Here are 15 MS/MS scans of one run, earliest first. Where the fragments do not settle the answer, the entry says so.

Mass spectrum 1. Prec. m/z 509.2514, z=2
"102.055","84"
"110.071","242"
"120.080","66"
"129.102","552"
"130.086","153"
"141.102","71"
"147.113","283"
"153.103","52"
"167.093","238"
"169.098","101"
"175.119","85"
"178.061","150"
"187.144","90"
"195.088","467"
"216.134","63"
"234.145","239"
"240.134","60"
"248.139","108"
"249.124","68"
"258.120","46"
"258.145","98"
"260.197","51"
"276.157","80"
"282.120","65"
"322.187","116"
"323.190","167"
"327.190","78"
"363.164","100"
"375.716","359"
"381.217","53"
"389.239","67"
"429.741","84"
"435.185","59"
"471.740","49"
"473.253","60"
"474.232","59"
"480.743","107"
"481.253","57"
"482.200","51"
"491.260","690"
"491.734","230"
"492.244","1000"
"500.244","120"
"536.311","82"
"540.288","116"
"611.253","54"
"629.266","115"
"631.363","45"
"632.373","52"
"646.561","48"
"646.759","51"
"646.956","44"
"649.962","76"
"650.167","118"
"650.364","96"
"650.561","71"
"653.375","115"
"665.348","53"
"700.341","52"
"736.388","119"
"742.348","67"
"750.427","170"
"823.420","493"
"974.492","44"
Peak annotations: {"147.113": "y1", "276.157": "y2", "389.239": "y3", "536.311": "y4", "665.348": "y5", "736.388": "y6", "823.420": "y7", "480.743": "y8++", "195.088": "b2", "282.120": "b3", "482.200": "b5", "629.266": "b6", "742.348": "b7", "129.102": "y1-H2O", "130.086": "y1-NH3", "258.145": "y2-H2O", "471.740": "y8-H2O++", "611.253": "b6-H2O", "167.093": "a2", "500.244": "precursor-H2O++", "435.185": "SAEF internal", "102.055": "E immonium", "110.071": "H immonium", "120.080": "F immonium"}
Proposed sequence: GHSAEFLEK [strong, 90%]
Calculated monoisotopic mass: 1016.4927 Da; Backbone bonds with an ion: 8 of 8; Neutral mass: 1016.488 Da; Order taken from the database: none

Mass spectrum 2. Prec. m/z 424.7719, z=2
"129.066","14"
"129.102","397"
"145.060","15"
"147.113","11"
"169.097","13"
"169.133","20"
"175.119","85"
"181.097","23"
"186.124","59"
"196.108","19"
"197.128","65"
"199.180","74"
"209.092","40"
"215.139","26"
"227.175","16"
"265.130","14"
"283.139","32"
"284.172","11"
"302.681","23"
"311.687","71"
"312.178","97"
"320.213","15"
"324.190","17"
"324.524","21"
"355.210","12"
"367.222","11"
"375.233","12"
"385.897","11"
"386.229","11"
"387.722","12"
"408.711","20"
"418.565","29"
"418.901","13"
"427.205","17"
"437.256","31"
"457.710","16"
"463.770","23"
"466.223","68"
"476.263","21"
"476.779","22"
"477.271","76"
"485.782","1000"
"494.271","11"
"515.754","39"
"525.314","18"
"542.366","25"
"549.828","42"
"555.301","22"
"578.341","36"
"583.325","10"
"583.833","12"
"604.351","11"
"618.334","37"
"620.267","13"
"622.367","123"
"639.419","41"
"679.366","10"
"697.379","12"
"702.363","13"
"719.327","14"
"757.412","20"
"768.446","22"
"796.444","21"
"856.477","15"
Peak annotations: {"147.113": "y1", "284.172": "y2", "355.210": "y3", "525.314": "y5", "622.367": "y6", "311.687": "y6++", "227.175": "b2", "129.102": "y1-H2O", "199.180": "a2"}
Proposed sequence: IIPGIAHK [strong, 90%]
Calculated monoisotopic mass: 847.5280 Da; Backbone bonds with an ion: 5 of 7; Neutral mass: 847.529 Da; Order taken from the database: G4-I5

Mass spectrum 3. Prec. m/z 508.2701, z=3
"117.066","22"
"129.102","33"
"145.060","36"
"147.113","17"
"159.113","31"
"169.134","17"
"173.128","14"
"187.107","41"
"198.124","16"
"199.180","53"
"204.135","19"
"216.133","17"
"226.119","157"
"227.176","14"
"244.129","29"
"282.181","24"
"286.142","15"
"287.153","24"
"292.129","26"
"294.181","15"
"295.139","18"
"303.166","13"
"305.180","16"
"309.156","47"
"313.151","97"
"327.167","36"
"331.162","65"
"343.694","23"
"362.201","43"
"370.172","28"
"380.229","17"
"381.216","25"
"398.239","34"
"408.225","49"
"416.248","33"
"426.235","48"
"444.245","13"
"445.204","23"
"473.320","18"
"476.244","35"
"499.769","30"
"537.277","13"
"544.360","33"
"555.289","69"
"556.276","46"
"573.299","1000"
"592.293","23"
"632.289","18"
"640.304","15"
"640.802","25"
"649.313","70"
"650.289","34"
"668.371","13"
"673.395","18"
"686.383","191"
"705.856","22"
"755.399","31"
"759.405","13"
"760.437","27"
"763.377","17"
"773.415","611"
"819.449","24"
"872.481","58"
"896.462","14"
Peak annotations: {"473.320": "y4", "544.360": "y5", "673.395": "y6", "760.437": "y7", "650.289": "b6", "763.377": "b7", "632.289": "b6-H2O"}
Proposed sequence: SREGYGLSEAGIKR [strong, 90%]
Calculated monoisotopic mass: 1521.7900 Da; Backbone bonds with an ion: 5 of 13; Neutral mass: 1521.788 Da; Order taken from the database: S1-G6, G11-R14
Likely co-fragmented peptide: GSVSLPNGTGK, charge 2, m/z 508.77; its peaks: b2 145.060, y1 147.113, y2 204.135, b3 244.129, y3 305.180, b4 331.162, b5 444.245, y6 573.299, y7 686.383, y8 773.415, y9 872.481

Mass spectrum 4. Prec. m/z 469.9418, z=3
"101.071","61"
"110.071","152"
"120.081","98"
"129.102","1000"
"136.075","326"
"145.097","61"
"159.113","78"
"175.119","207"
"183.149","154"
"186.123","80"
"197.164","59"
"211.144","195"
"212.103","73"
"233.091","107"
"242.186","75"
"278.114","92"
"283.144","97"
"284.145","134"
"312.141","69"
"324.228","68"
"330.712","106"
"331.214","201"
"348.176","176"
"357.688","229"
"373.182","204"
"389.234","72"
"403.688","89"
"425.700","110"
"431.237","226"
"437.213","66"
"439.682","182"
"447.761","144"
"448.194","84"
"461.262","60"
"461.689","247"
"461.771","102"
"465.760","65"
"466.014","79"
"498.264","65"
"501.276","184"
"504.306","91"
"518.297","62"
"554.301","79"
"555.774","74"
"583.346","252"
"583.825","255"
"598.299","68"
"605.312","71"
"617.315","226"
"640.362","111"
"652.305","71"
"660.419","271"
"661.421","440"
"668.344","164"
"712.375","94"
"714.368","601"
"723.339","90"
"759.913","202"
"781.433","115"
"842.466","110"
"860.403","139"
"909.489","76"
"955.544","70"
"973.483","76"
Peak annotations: {"175.119": "y1", "554.301": "y4", "668.344": "y5", "781.433": "y6", "909.489": "y7", "583.825": "y10++", "640.362": "y11++", "242.186": "b2", "101.071": "Q immonium", "110.071": "H immonium"}
Proposed sequence: KIGSLQINHLER [strong, 90%]
Calculated monoisotopic mass: 1406.7994 Da; Backbone bonds with an ion: 7 of 11; Neutral mass: 1406.804 Da; Order taken from the database: G3-L5, H9-E11
Likely co-fragmented peptide: RTDKPNPLLKPWQQR, charge 4, m/z 470.02; its peaks: b3 373.182, y3 431.237, b4 501.276, y4 617.315, b6 712.375, y5 714.368, y6 842.466, y7 955.544

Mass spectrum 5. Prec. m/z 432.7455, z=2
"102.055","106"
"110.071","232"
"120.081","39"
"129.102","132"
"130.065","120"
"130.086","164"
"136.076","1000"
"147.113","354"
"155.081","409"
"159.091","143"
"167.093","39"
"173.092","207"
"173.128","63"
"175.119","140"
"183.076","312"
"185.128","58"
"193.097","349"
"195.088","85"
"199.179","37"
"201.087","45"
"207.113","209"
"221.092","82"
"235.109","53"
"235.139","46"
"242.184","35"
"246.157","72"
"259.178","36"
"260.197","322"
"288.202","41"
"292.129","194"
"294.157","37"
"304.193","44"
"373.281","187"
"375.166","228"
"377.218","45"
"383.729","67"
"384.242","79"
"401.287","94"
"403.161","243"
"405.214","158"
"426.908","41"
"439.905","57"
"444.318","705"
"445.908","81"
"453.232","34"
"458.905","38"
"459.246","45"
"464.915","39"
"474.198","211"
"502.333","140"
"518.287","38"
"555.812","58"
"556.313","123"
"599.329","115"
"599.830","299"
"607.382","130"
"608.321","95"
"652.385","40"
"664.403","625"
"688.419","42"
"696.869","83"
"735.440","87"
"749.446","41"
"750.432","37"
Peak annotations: {"147.113": "y1", "260.197": "y2", "373.281": "y3", "444.318": "y4", "607.382": "y5", "304.193": "y5++", "664.403": "y6", "735.440": "y7", "201.087": "b2", "129.102": "y1-H2O", "130.086": "y1-NH3", "242.184": "y2-H2O", "183.076": "b2-H2O", "403.161": "b4-H2O", "474.198": "b5-H2O", "102.055": "a1", "173.092": "a2", "185.128": "AL internal", "193.097": "GY-CO internal", "207.113": "YA-CO internal", "221.092": "GY internal", "235.109": "YA internal", "292.129": "AGY internal", "405.214": "GYAL internal", "136.076": "Y immonium"}
Proposed sequence: EAGYALIK [very strong, 99%]
Calculated monoisotopic mass: 863.4753 Da; Backbone bonds with an ion: 7 of 7; Neutral mass: 863.476 Da; Order taken from the database: none

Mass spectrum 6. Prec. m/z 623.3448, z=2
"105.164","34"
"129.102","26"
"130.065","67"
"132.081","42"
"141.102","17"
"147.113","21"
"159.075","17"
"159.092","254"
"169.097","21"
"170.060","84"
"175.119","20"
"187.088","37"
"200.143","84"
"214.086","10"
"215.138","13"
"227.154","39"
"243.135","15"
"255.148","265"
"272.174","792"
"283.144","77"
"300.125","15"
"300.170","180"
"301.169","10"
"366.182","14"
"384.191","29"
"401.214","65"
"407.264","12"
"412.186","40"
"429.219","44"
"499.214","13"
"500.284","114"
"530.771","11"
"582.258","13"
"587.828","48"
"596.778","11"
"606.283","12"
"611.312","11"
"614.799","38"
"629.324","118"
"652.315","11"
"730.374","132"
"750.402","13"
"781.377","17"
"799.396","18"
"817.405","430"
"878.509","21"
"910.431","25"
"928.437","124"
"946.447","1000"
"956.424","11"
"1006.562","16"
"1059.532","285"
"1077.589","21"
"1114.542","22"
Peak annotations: {"147.113": "y1", "407.264": "y3", "750.402": "y6", "878.509": "y7", "1006.562": "y8", "1077.589": "y9", "587.828": "y10++", "169.097": "b2", "129.102": "y1-H2O", "141.102": "a2"}
Proposed sequence: APAQKVEDFLK [strong, 90%]
Calculated monoisotopic mass: 1244.6765 Da; Backbone bonds with an ion: 7 of 10; Neutral mass: 1244.675 Da; Order taken from the database: V6-D8, F9-L10
Likely co-fragmented peptide: WLESTEVEPR, charge 2, m/z 623.31; its peaks: y1 175.119, b2 300.170, y3 401.214, y4 500.284, y5 629.324, y6 730.374, y7 817.405, y8 946.447, y9 1059.532

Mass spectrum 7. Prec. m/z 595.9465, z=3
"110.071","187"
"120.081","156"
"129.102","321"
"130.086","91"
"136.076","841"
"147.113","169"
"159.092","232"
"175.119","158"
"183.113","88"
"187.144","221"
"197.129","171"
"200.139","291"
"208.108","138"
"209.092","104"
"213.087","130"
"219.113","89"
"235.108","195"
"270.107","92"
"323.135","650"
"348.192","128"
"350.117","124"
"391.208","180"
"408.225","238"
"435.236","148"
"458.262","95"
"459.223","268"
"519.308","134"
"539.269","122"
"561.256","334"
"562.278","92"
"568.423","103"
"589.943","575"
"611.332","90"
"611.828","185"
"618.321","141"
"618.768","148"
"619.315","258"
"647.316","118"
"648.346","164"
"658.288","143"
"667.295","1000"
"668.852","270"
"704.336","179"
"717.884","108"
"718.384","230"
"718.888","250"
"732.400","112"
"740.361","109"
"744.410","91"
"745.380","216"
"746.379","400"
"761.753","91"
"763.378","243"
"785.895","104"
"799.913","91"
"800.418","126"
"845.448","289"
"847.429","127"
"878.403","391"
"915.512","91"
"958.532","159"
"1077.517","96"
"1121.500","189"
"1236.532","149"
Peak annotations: {"175.119": "y1", "391.208": "y3", "519.308": "y4", "648.346": "y5", "763.378": "y6", "878.403": "y7", "1121.500": "y9", "561.256": "y9++", "1236.532": "y10", "618.768": "y10++", "667.295": "y11++", "658.288": "y11-H2O++", "208.108": "b2-H2O", "209.092": "b2-NH3", "323.135": "b3-NH3", "435.236": "b4-H2O", "647.316": "b6-H2O", "704.336": "b7-H2O", "589.943": "precursor-H2O+++", "213.087": "PD internal", "270.107": "PDG internal", "159.092": "W immonium"}
Proposed sequence: QPNIPDGWDDEKCIR [very strong, 99%]
Calculated monoisotopic mass: 1784.8152 Da; Backbone bonds with an ion: 9 of 14; Neutral mass: 1784.818 Da; Order taken from the database: Q1-I4, G7-W8, C13-I14
Likely co-fragmented peptide: YALVQELNSR, charge 2, m/z 596.82; its peaks: b2 235.108, b3 348.192, y5 618.321, y6 746.379, y7 845.448, y8 958.532

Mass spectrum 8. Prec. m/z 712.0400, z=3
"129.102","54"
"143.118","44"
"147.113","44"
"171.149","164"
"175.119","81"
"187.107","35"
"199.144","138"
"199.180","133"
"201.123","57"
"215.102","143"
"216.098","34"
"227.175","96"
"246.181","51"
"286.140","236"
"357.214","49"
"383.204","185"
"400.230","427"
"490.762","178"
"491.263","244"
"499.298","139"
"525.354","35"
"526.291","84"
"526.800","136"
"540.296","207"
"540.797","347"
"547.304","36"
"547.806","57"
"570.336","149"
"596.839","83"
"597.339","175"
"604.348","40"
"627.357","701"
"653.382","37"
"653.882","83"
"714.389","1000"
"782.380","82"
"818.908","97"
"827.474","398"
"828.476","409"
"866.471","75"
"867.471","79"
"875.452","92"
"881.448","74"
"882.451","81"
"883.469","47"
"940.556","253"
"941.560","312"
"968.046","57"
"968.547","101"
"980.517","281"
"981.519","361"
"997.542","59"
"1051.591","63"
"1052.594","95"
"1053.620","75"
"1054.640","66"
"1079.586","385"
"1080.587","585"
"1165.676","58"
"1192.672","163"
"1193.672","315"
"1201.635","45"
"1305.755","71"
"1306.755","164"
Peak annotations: {"147.113": "y1", "246.181": "y2", "997.542": "y10", "1201.635": "y12", "818.908": "y16++", "875.452": "y17++", "215.102": "b2", "286.140": "b3", "129.102": "y1-H2O", "866.471": "y8-NH3", "980.517": "y10-NH3", "490.762": "y10-NH3++", "187.107": "a2", "867.471": "y8-NH3 isotope"}
Proposed sequence: VDAVLSNSFGFGGHNSSVIVK [strong, 90%]
Calculated monoisotopic mass: 2133.0855 Da; Backbone bonds with an ion: 8 of 20; Neutral mass: 2133.098 Da; Order taken from the database: V1-D2, S6-F9, G10-F11, G12-I19

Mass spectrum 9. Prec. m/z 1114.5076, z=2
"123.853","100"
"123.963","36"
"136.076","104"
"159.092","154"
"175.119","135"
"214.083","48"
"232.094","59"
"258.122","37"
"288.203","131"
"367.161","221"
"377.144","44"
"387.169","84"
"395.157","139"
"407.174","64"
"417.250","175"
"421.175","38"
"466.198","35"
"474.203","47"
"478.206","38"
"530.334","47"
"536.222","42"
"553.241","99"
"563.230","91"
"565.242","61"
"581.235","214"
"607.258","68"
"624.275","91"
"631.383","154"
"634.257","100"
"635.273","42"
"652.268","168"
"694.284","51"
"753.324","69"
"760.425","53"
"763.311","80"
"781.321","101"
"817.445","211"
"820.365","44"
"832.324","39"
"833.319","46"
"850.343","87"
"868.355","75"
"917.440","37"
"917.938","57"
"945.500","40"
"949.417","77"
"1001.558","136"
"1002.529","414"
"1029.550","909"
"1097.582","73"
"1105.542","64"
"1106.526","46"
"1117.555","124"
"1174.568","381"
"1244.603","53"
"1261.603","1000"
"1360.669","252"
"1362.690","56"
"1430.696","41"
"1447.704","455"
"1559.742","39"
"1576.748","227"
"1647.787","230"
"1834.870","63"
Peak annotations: {"175.119": "y1", "288.203": "y2", "417.250": "y3", "530.334": "y4", "631.383": "y5", "760.425": "y6", "817.445": "y7", "945.500": "y8", "1002.529": "y9", "1117.555": "y10", "1174.568": "y11", "1261.603": "y12", "1360.669": "y13", "1447.704": "y14", "1576.748": "y15", "1647.787": "y16", "917.440": "y17++", "232.094": "b3", "395.157": "b4", "581.235": "b5", "652.268": "b6", "781.321": "b7", "868.355": "b8", "1430.696": "y14-NH3", "1559.742": "y15-NH3", "214.083": "b3-H2O", "377.144": "b4-H2O", "563.230": "b5-H2O", "634.257": "b6-H2O", "763.311": "b7-H2O", "850.343": "b8-H2O", "949.417": "b9-H2O", "367.161": "a4", "553.241": "a5", "624.275": "a6", "753.324": "a7", "258.122": "WA internal", "387.169": "WAE internal", "407.174": "GYW internal", "474.203": "WAES internal", "136.076": "Y immonium", "159.092": "W immonium", "917.938": "y17++ isotope"}
Proposed sequence: SSGYWAESVSGDGQGETLEIR [very strong, 99%]
Calculated monoisotopic mass: 2227.0029 Da; Backbone bonds with an ion: 18 of 20; Neutral mass: 2227.001 Da; Order taken from the database: S1-G3

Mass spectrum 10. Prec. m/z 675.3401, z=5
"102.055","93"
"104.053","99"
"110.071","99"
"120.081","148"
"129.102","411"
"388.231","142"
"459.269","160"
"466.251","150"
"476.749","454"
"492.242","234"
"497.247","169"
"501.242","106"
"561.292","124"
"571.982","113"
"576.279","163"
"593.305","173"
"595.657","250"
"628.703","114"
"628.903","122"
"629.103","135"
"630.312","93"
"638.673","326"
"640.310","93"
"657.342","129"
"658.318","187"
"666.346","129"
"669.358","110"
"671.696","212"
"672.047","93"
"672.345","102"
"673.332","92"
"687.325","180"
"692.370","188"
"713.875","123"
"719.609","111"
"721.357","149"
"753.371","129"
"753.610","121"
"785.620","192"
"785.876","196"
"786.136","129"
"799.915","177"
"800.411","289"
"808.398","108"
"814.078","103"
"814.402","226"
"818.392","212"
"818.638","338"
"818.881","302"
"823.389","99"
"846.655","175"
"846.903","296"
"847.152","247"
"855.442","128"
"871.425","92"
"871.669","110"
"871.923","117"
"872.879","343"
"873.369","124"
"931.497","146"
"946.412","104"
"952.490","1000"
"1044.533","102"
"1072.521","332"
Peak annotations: {"721.357": "y6", "931.497": "y8", "466.251": "y8++", "687.325": "y13++", "497.247": "b4", "713.875": "b12++", "799.915": "b14++", "129.102": "y1-H2O", "855.442": "b15-NH3++", "102.055": "E immonium", "104.053": "M immonium", "800.411": "b14++ isotope"}
Proposed sequence: RPQDARPYSILEATKGLCPACGNPIMKEEGK [weak, 60%]
Neutral mass: 3371.664 Da

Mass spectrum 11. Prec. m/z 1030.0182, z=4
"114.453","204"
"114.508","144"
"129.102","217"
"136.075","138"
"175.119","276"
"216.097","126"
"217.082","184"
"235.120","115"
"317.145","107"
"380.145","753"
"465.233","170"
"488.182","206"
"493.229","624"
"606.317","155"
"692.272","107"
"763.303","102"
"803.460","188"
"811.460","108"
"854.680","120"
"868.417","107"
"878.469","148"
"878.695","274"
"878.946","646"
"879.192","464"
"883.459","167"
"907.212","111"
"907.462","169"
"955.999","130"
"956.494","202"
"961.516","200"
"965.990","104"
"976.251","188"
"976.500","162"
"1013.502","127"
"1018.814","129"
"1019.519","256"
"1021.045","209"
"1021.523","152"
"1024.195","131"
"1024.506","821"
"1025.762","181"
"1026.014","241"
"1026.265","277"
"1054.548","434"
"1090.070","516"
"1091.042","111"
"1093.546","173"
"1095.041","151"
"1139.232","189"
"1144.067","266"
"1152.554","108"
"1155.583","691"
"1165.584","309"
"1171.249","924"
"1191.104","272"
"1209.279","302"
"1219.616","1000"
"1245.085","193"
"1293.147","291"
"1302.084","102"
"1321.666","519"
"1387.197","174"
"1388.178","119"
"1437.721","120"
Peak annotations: {"175.119": "y1", "803.460": "y13++", "955.999": "y16++", "1013.502": "y17++", "1095.041": "y18++", "1152.554": "y19++", "1245.085": "y21++", "1171.249": "y30+++", "217.082": "b2", "380.145": "b3", "493.229": "b4", "606.317": "b5", "907.462": "b16++", "1054.548": "y8-H2O", "1093.546": "b10-H2O", "956.494": "b17-NH3++", "465.233": "a4", "1025.762": "precursor-NH3++++", "136.075": "Y immonium", "1026.014": "precursor-NH3++++ isotope", "1026.265": "precursor-NH3++++ 2nd isotope"}
Proposed sequence: SEYILPHVDGYLKLGQDYDCSDIHLAVNSRPTWRR [strong, 90%]
Calculated monoisotopic mass: 4116.0276 Da; Backbone bonds with an ion: 11 of 34; Neutral mass: 4116.044 Da; Order taken from the database: S1-E2, P6-L14, G15-Q16, C20-D22, I23-R34

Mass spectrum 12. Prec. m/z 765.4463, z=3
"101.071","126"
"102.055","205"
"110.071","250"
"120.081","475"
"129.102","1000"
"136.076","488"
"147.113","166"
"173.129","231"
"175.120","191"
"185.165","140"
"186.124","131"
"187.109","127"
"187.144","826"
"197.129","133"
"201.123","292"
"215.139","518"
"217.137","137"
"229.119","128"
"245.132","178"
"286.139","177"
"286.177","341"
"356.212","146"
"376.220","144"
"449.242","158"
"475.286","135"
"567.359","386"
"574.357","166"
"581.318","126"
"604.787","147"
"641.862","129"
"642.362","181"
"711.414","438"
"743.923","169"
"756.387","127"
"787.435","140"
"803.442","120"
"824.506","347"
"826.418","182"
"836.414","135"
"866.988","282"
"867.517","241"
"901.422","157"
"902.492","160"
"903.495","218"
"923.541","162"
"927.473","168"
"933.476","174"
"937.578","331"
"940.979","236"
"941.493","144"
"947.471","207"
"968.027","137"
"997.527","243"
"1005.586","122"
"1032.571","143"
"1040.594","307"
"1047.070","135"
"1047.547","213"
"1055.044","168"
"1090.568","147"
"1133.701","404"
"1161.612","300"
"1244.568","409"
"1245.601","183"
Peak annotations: {"147.113": "y1", "376.220": "y3", "475.286": "y4", "574.357": "y5", "711.414": "y6", "356.212": "y6++", "824.506": "y7", "937.578": "y8", "1133.701": "y10", "567.359": "y10++", "866.988": "y15++", "923.541": "y16++", "1040.594": "y18++", "215.139": "b2", "286.177": "b3", "449.242": "b4", "1032.571": "b9", "1161.612": "b10", "581.318": "b10++", "129.102": "y1-H2O", "197.129": "b2-H2O", "787.435": "b7-H2O", "187.144": "a2", "173.129": "VT-CO internal", "201.123": "VT internal", "229.119": "DL internal", "101.071": "Q immonium", "102.055": "E immonium", "110.071": "H immonium", "136.076": "Y immonium"}
Proposed sequence: TLAYIKDLNEPVILHVVTQK [very strong, 99%]
Calculated monoisotopic mass: 2293.3046 Da; Backbone bonds with an ion: 13 of 19; Neutral mass: 2293.317 Da; Order taken from the database: T1-L2, K6-N9, P11-V12, T18-Q19

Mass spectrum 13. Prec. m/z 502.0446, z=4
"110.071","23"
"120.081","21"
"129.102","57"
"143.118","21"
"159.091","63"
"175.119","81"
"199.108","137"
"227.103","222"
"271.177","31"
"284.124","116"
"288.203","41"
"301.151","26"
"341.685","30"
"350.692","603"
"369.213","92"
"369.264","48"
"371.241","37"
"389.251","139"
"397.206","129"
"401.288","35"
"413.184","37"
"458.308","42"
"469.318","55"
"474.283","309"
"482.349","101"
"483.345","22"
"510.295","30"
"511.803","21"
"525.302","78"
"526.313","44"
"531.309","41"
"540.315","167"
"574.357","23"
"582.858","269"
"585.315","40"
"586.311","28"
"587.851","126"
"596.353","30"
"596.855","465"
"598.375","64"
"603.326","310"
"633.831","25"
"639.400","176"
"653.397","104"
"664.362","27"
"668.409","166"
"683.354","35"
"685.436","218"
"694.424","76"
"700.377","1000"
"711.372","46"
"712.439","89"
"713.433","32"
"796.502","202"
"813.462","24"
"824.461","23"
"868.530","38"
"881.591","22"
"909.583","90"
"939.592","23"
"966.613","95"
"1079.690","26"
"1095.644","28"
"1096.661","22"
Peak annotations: {"175.119": "y1", "288.203": "y2", "474.283": "y3", "603.326": "y4", "700.377": "y5", "350.692": "y5++", "813.462": "y6", "369.264": "b3", "482.349": "b4", "668.409": "b6", "796.502": "b7", "511.803": "b9++", "540.315": "b10++", "596.855": "b11++", "653.397": "b12++", "271.177": "y2-NH3", "585.315": "y4-H2O", "683.354": "y5-NH3", "341.685": "y5-H2O++", "531.309": "b10-H2O++", "587.851": "b11-H2O++", "199.108": "PE-CO internal", "227.103": "PE internal", "284.124": "PEG internal", "397.206": "PEGL internal", "413.184": "PEW internal", "510.295": "PEGLL internal", "159.091": "W immonium"}
Proposed sequence: RVLIDAKPEGLLPEWLR [very strong, 99%]
Calculated monoisotopic mass: 2004.1520 Da; Backbone bonds with an ion: 12 of 16; Neutral mass: 2004.149 Da; Order taken from the database: R1-L3, D5-A6, P8-E9

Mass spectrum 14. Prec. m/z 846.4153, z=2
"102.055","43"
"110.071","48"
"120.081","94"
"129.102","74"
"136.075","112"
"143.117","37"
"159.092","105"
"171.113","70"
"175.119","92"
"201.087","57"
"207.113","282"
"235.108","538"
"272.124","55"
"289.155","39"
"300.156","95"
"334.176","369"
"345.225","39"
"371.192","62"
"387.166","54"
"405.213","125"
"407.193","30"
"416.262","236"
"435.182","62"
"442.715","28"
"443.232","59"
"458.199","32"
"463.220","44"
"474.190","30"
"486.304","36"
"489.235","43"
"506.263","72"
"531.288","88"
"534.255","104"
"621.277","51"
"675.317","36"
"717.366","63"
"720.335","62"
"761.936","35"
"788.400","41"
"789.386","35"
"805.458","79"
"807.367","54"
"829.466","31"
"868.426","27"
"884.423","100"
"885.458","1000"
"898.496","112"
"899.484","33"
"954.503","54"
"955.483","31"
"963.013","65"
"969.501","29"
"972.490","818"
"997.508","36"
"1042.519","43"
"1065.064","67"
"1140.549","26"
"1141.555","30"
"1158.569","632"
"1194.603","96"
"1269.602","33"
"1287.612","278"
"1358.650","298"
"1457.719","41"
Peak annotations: {"175.119": "y1", "345.225": "y3", "416.262": "y4", "531.288": "y5", "717.366": "y6", "788.400": "y7", "885.458": "y8", "443.232": "y8++", "972.490": "y9", "1158.569": "y10", "1287.612": "y11", "1358.650": "y12", "1457.719": "y13", "235.108": "b2", "334.176": "b3", "405.213": "b4", "534.255": "b5", "720.335": "b6", "807.367": "b7", "868.426": "y8-NH3", "1140.549": "y10-H2O", "1269.602": "y11-H2O", "207.113": "a2", "506.263": "a5", "143.117": "VA-CO internal", "171.113": "VA internal", "201.087": "AE internal", "300.156": "VAE internal", "387.166": "AEW internal", "463.220": "YVAE internal", "102.055": "E immonium", "136.075": "Y immonium", "159.092": "W immonium"}
Proposed sequence: AYVAEWSPAWDAGLR [very strong, 99%]
Calculated monoisotopic mass: 1690.8104 Da; Backbone bonds with an ion: 12 of 14; Neutral mass: 1690.816 Da; Order taken from the database: A1-Y2, G13-L14
Likely co-fragmented peptide: LRVDDGGNGIGSDGFEWSGLRLEGPGGTVPLTR, charge 4, m/z 846.93; its peaks: y4 486.304, b9 884.423, b10 997.508, b12 1141.555

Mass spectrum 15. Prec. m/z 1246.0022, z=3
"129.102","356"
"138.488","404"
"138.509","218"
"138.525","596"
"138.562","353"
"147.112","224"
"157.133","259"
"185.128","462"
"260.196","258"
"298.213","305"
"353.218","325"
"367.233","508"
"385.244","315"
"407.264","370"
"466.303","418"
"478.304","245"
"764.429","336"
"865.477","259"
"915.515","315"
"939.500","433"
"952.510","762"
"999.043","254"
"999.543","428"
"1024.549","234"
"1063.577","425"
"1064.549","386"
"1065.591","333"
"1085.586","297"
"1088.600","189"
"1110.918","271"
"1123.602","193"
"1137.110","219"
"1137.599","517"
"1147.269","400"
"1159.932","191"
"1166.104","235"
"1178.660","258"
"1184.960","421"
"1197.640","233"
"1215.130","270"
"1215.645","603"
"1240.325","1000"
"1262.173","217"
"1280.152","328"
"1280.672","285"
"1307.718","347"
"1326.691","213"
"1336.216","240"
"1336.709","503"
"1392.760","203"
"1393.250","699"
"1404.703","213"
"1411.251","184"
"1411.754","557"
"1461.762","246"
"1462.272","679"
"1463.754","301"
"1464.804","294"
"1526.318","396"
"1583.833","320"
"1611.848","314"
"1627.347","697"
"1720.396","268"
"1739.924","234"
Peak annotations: {"147.112": "y1", "260.196": "y2", "407.264": "y3", "478.304": "y4", "764.429": "y8", "865.477": "y9", "952.510": "y10", "1065.591": "y11", "1178.660": "y12", "1307.718": "y13", "1739.924": "y17", "1123.602": "y22++", "1411.251": "y27++", "1461.762": "y28++", "185.128": "b2", "298.213": "b3", "385.244": "b4", "915.515": "b9", "999.043": "b19++", "1137.110": "b21++", "1215.130": "b23++", "1336.216": "b25++", "1392.760": "b26++", "129.102": "y1-H2O", "367.233": "b4-H2O", "466.303": "b5-H2O", "1197.640": "b12-NH3", "1326.691": "b13-NH3", "157.133": "a2", "1240.325": "precursor-NH3+++", "999.543": "b19++ isotope", "1336.709": "b25++ isotope", "1411.754": "y27++ isotope", "1462.272": "y28++ isotope"}
Proposed sequence: ALISVSDKTGLEEFAKGLHEFGVELISTGGTAAFLK [very strong, 99%]
Calculated monoisotopic mass: 3734.9771 Da; Backbone bonds with an ion: 18 of 35; Neutral mass: 3734.985 Da; Order taken from the database: A1-L2, V5-K8, G10-F14, A15-H19, E20-F21, G22-V23, G29-A32

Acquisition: Organism: Akkermansia muciniphila ATCC BAA-835. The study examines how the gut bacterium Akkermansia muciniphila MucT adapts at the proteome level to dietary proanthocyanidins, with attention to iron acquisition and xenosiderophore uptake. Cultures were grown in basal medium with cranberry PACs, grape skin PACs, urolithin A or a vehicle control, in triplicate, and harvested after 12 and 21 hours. Conditions of this sample: strain: MucT (ATCC BAA-835); material: cells; medium: basal medium; treatment: vehicle control; time: 12 h. Proteins were proteolysed with trypsin. The measurements used Orbitrap Exploris 480 as the mass spectrometer and HCD for fragmentation.